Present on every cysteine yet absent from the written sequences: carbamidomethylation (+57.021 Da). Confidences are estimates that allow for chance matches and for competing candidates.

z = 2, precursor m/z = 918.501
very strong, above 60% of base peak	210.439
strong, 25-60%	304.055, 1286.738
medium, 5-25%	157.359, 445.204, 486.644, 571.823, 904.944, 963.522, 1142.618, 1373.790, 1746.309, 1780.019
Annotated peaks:
445.204 → b4-H2O
963.522 → y8
1286.738 → y11
1373.790 → y12
Plausible peptides:
* DFTVSPLLTFALENLR | 60%
* something else | 40%
Observed mass: 1834.987 Da

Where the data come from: Material from Toxoplasma gondii was analysed. The protease here was trypsin. Acquired on Q Exactive HF.